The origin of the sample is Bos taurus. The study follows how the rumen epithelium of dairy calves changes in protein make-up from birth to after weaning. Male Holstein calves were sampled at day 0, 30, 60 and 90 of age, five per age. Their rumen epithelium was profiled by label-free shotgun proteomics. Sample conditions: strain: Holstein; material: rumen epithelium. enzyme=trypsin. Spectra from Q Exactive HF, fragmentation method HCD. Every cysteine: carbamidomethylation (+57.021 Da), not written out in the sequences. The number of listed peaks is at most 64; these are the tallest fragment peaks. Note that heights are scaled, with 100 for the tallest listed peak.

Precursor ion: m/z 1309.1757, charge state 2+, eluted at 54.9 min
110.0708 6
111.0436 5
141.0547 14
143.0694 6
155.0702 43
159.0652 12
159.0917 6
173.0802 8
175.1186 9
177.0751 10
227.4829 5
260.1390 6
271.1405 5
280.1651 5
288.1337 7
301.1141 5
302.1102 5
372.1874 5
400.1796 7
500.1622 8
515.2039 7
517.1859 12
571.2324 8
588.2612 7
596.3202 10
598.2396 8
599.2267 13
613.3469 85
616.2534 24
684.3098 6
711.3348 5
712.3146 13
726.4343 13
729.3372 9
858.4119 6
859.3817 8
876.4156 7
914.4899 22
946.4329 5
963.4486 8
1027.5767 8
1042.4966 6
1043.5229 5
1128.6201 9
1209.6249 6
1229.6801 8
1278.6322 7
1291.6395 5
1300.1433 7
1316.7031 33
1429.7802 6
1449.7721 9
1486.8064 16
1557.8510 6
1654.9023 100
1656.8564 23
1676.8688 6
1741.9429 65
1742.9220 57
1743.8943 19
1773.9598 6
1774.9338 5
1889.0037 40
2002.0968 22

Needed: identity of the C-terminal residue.
Residue: arginine (R).

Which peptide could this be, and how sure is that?
TDEGNVLFSPAGISTTIGMLPPMIR, probability 99%

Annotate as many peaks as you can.
ion	m/z
y1	175.1186
internal GNV	271.1405
internal EGN	301.1141
internal EGNV	400.1796
b5-NH3	500.1622
b5	517.1859
a6	588.2612
y5-NH3	596.3202
b6-H2O	598.2396
b6-NH3	599.2267
y5	613.3469
b6	616.2534
b7-H2O	711.3348
b7-NH3	712.3146
y6	726.4343
b7	729.3372
b8-H2O	858.4119
b8-NH3	859.3817
b8	876.4156
y8	914.4899
b9-NH3	946.4329
b9	963.4486
y9	1027.5767
b10-H2O	1042.4966
y10	1128.6201
y11	1229.6801
prec-H2O++	1300.1433
y12	1316.7031
y13	1429.7802
y14	1486.8064
y15	1557.8510
y16	1654.9023
y17	1741.9429
y18	1889.0037
y19	2002.0968

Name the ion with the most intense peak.
The peak at m/z 1654.9023 is the ion y16, which here means the last 16 residues (PAGISTTIGMLPPMIR), charge 1+.

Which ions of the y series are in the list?
y1, y5, y6, y8, y9, y10, y11, y12, y13, y14, y15, y16, y17, y18 and y19.

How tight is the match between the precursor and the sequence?
A theoretical m/z of 1309.1718 puts the error at +2.9 ppm.

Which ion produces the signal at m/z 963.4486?
m/z 963.4486 is due to b9, that is, the first 9 residues (TDEGNVLFS), charge 1+.